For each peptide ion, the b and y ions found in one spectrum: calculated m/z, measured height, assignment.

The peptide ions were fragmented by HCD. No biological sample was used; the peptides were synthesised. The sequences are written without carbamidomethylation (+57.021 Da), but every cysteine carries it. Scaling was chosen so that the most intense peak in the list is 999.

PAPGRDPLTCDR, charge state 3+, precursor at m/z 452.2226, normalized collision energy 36
169.097	223	b2
175.119	447	y1
290.146	47	y2
297.653	7	b6(2+)
381.184	12	y6(2+)
450.177	64	y3
516.748	31	y8(2+)
545.259	86	y9(2+)
551.224	186	y4
593.785	999	y10(2+)
629.304	311	y11(2+)
664.308	43	y5
761.361	713	y6
876.388	74	y7

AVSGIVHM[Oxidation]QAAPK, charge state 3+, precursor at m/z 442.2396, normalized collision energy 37
147.113	239	y1
171.113	329	b2
244.166	999	y2
258.145	319	b3
315.203	117	y3
386.240	57	y4
399.700	175	y7(2+)
449.234	89	y8(2+)
505.776	6	y9(2+)
514.298	93	y5
534.287	18	y10(2+)
577.803	36	y11(2+)
661.334	108	y6
798.393	120	y7
897.461	40	y8
939.472	6	b9

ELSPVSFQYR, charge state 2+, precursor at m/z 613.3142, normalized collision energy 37
175.119	118	y1
243.134	138	b2
330.166	16	b3
338.182	68	y2
400.208	1	y6(2+)
427.219	2	b4
448.735	97	y7(2+)
466.241	81	y3
492.251	7	y8(2+)
613.309	199	y4
613.319	199	b6
700.341	999	y5
799.410	350	y6
896.462	583	y7
983.495	283	y8
1096.579	6	y9

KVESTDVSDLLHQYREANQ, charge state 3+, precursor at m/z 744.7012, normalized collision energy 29
147.076	999	y1
228.171	90	b2
261.119	64	y2
357.213	139	b3
523.244	258	y8(2+)
579.786	52	y9(2+)
617.300	85	y5
636.328	110	y10(2+)
660.320	132	b6
662.841	116	b12(2+)
726.870	115	b13(2+)
737.358	75	y12(2+)
780.363	178	y6
786.892	87	y13(2+)
894.929	80	y15(2+)
908.422	236	y7
938.445	138	y16(2+)
961.447	175	b9
1002.966	218	y17(2+)
1043.514	188	b18(2+)
1045.481	193	y8
1052.501	223	y18(2+)
1074.531	101	b10
1158.565	98	y9
1187.615	152	b11

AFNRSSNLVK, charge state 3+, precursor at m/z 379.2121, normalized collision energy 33
147.113	999	y1
219.113	92	b2
245.132	16	b4(2+)
246.181	377	y2
359.265	68	y3
402.240	19	y7(2+)
459.262	501	y8(2+)
473.308	41	y4
489.257	41	b4
532.796	419	y9(2+)
560.340	21	y5
576.289	34	b5
647.372	54	y6
663.321	35	b6
777.364	118	b7

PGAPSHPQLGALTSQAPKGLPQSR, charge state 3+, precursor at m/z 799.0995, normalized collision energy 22
175.119	57	y1
226.119	108	b3
441.761	370	y8(2+)
477.280	102	y9(2+)
487.262	126	y4
547.262	665	b6
657.368	101	y6
721.873	199	b15(2+)
755.920	106	y15(2+)
757.392	499	b16(2+)
869.965	91	b18(2+)
882.516	436	y8
885.458	103	b9
925.018	999	y18(2+)
955.018	111	b20(2+)
1085.590	93	y21(2+)

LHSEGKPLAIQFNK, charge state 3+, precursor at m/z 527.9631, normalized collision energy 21
147.113	19	y1
251.150	376	b2
261.156	7	y2
325.187	5	y5(2+)
326.674	19	b6(2+)
338.182	26	b3
375.201	18	b7(2+)
408.224	17	y3
431.743	59	b8(2+)
465.774	180	y8(2+)
467.261	36	b9(2+)
523.803	41	b10(2+)
524.246	15	b5
536.283	26	y4
558.332	43	y10(2+)
587.833	18	b11(2+)
622.854	42	y11(2+)
649.367	44	y5
652.341	61	b6
661.367	15	b12(2+)
666.370	999	y12(2+)
718.388	21	b13(2+)
720.404	56	y6
734.899	21	y13(2+)
833.488	11	y7
930.541	47	y8
933.515	4	b9
1046.599	4	b10

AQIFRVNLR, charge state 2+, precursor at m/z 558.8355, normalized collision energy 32
175.119	764	y1
200.103	999	b2
288.203	73	y2
313.187	184	b3
402.246	110	y3
402.746	48	y6(2+)
415.238	22	b7(2+)
459.288	111	y7(2+)
460.255	24	b4
501.314	260	y4
523.317	75	y8(2+)
616.357	87	b5
715.425	52	b6
804.484	23	y6
829.468	259	b7
917.568	31	y7
942.552	232	b8

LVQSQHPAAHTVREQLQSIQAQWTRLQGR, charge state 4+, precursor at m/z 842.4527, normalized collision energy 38
175.119	143	y1
213.160	116	b2
232.140	31	y2
341.218	111	b3
360.199	32	y3
428.250	39	b4
473.283	32	y4
693.368	50	b6
722.394	35	y12(2+)
786.424	36	y13(2+)
812.439	30	y20(3+)
836.118	43	y21(3+)
842.966	155	y14(2+)
859.797	83	y22(3+)
892.148	999	y23(3+)
932.495	93	b9
937.834	210	y24(3+)
971.516	41	y16(2+)
980.520	98	y25(3+)
1009.531	136	y26(3+)
1052.217	50	y27(3+)

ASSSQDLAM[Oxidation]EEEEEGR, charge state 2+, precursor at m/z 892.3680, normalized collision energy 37
159.076	363	b2
175.119	490	y1
232.140	999	y2
361.183	548	y3
490.226	593	y4
576.226	178	b6
619.268	721	y5
748.311	673	y6
877.353	866	y7
1024.389	460	y8
1095.426	437	y9
1208.510	267	y10